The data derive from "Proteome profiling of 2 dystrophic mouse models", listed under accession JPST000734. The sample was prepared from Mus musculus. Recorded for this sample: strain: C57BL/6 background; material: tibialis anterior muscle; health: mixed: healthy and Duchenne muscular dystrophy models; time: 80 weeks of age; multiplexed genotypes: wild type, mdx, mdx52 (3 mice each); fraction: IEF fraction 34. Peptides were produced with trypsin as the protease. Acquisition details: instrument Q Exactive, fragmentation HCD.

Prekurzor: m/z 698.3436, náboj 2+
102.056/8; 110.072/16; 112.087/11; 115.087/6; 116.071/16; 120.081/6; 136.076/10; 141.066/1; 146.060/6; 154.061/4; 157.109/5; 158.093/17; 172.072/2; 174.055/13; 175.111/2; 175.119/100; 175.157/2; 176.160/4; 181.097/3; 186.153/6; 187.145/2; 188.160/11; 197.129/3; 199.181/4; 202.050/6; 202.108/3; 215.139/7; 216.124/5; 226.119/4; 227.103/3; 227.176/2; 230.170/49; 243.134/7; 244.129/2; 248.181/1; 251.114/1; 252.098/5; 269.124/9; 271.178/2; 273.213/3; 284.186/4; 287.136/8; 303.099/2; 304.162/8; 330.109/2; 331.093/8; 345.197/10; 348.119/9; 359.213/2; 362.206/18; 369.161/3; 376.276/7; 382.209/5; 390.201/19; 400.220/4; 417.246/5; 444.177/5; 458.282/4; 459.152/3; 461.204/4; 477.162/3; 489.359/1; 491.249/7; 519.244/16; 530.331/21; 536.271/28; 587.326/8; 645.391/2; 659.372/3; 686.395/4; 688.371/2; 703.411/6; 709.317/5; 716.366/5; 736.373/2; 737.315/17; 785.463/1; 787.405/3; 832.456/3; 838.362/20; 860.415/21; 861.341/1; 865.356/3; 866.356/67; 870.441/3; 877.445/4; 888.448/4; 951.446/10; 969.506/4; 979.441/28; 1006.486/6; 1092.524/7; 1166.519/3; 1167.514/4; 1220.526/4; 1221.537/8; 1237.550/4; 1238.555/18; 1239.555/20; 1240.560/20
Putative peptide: (tmt)-C(cam)EW(diox)ELLER - 0.90
Elemental formula: C57[13C]4H95N14[15N]O20S; Mass error: +1.7 ppm; Bond coverage: 7 of 7; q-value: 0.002; From protein: von Willebrand factor A domain-containing protein 5A (Vwa5a, Q99KC8); Residues: 750-757; Organism: Mus musculus; Residues whose order the peaks leave open: none
Marked peaks:
102.056  imm(E)
112.087  imm(R-NH3)
157.109  y(1)-H2O
158.093  y(1)-NH3
175.119  y(1)
199.181  int. LL-CO
215.139  int. EL-CO
227.176  int. LL
230.170  cleaved tag
243.134  int. EL
287.136  y(2)-NH3
304.162  y(2)
330.109  int. EW(diox)-H2O
348.119  int. EW(diox)
362.206  a(1)
390.201  b(1)
400.220  y(3)-NH3
417.246  y(3)
459.152  int. EW(diox)E-H2O
461.204  int. W(diox)EL
477.162  int. EW(diox)E
491.249  a(2)
519.244  b(2)
530.331  y(4)
659.372  y(5)
709.317  a(3)
737.315  b(3)
838.362  a(4)
860.415  y(6)-NH3
866.356  b(4)
877.445  y(6)
951.446  a(5)
979.441  b(5)
1006.486  y(7)
1092.524  b(6)